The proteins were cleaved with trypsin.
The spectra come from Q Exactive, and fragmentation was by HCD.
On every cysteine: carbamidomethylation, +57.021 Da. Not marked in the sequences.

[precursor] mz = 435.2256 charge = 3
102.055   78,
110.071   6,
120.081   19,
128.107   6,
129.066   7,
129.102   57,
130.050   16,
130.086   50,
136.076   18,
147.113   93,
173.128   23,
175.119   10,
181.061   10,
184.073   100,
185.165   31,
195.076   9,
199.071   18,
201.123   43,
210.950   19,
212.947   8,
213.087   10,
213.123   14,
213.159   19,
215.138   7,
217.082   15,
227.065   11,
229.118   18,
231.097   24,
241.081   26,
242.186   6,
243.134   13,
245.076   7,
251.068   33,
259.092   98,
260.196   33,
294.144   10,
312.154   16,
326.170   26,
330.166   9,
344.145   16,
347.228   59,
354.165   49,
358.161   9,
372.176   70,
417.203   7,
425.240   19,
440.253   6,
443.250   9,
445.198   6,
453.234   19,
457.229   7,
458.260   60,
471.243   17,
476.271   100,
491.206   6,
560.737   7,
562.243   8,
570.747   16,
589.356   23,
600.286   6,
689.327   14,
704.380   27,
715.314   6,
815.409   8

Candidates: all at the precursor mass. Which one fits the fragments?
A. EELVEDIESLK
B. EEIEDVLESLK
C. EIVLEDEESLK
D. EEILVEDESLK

Option A: EELVEDIESLK. Count of matched b and y ions: 11 for A, 8 for B, 5 for C and 6 for D.

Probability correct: 99%
What each peak is: y1 +K = 147.113, y2 +L = 260.196, y3 +S = 347.228, y4 +E = 476.271, y5 +I = 589.356, y6 +D = 704.380, b2 +EE = 259.092, b3 +L = 372.176, b4 +V = 471.243, b5 +E = 600.286, b6 +D = 715.314, y1-H2O = 129.102, y1-NH3 = 130.086, y2-H2O = 242.186, y4-H2O = 458.260, y7-H2O = 815.409, b2-H2O = 241.081, b3-H2O = 354.165, b4-H2O = 453.234, a1 = 102.055, a2 = 231.097, a4 = 443.250, int. SL-CO = 173.128, int. LV-CO = 185.165, int. ES-H2O = 199.071, int. SL = 201.123, int. LV = 213.159, int. EL-CO = 215.138, int. ES = 217.082, int. ED-H2O = 227.065, int. VE = 229.118, int. EL = 243.134, int. ED = 245.076, int. IES-H2O = 312.154, int. IES = 330.166, int. VED = 344.145, int. EDI = 358.161, int. LVED = 457.229